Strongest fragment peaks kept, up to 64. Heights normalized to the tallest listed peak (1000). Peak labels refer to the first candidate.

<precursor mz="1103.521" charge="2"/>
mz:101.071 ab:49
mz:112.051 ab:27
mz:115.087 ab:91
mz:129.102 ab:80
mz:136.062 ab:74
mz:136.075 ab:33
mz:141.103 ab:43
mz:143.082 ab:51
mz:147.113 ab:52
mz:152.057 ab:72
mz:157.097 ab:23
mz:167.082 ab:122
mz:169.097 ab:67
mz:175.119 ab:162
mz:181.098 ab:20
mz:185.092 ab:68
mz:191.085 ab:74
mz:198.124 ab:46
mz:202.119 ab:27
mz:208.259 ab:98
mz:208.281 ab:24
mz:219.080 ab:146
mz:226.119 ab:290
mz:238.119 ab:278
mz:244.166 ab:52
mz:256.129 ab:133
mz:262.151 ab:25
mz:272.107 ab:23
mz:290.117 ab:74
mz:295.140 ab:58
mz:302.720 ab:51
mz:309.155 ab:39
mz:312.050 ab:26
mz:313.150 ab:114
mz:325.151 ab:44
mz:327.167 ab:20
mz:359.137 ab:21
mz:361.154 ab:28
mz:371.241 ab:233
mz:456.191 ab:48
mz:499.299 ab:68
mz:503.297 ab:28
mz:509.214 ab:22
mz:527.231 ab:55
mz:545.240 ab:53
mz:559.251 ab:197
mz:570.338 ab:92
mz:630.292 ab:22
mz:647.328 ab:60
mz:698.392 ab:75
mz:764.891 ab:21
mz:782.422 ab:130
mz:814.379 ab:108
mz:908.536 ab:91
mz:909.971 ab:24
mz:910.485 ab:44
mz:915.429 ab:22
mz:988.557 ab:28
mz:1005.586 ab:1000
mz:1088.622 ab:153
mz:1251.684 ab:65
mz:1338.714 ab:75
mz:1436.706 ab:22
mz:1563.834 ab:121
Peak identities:
ion	m/z
y9	1005.586
int PQ	226.119
int APS-H2O	238.119
y3	371.241
y1	175.119
y10-H3PO4	1088.622
b2	219.080
int APS	256.129
y14-H3PO4(2+)	782.422
int PS-H2O	167.082
y14-H3PO4	1563.834
int PQS	313.150
y5	570.338
y8	908.536
y12-H3PO4	1338.714
y6	698.392
b3	290.117
a2	191.085
y4	499.299
int PS	185.092
int AP	169.097
y11-H3PO4	1251.684
int PQS-H2O	295.140
b6-H2O	527.231
b6	545.240
immonium Q	101.071
b5-H2O	456.191
int PQ-CO	198.124
y17-H3PO4(2+) M+1	910.485
int AP-CO	141.103
immonium Y	136.075
y9-NH3	988.557
y17-H3PO4(2+)	909.971
int PS-CO	157.097
b3-H2O	272.107
y12	1436.706
int APSA	327.167
Putative IDs:
- SMAPSAPQSYT(ph)PPIQAQPVR (fairly confident, 95%)
Modified residues: phosphorylation on T11
Molecular formula: C93H149N26O32PS
Matched intensity: 75%
Observed mass: 2205.027 Da
Stretches of unproven order: S1-M2, P4-A6, P7-Q8, S9-T11, P13-I14, P18-V19

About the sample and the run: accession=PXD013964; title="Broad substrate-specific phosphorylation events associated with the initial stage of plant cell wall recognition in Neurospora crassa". The sample under study is from Neurospora crassa. Spectra from Q Exactive.